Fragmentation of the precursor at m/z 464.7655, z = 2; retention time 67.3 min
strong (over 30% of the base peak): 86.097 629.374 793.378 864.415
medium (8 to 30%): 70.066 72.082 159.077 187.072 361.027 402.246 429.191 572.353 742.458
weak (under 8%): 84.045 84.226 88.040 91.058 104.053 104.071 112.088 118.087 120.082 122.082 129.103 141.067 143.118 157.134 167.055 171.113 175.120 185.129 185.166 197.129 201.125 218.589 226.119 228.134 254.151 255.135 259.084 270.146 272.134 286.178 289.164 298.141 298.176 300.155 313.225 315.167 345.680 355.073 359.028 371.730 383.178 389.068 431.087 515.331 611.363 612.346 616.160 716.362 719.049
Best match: DALGGLLNR, 99%
Modifications: none
Calculated mass: 927.5138 Da
Intensity explained: 58%
Source protein: Methionine--tRNA ligase, mitochondrial (MARS2, Q96GW9)
Species: Homo sapiens
Neutral mass: 927.516 Da
Order not fixed by the main ion series: D1-A2
Ion assignments:
- 175.120: y1
- 289.164: y2
- 402.246: y3
- 515.331: y4
- 572.353: y5
- 629.374: y6
- 742.458: y7
- 371.730: y7++
- 187.072: b2
- 300.155: b3
- 272.134: y2-NH3
- 612.346: y6-NH3
- 88.040: a1
- 159.077: a2
- 143.118: internal-LG-CO
- 157.134: internal-AL-CO
- 171.113: internal-LG
- 185.129: internal-AL
- 228.134: internal-LN
- 86.097: imm. L/I
- 112.088: imm. R-NH3

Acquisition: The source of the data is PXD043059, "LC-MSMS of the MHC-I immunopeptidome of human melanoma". The biological material was derived from Homo sapiens. Experimental condition: extract: MHC class I immunoprecipitated peptides. Keep in mind that nobody digested this sample with a protease before measuring it. The instrument was orbitrap.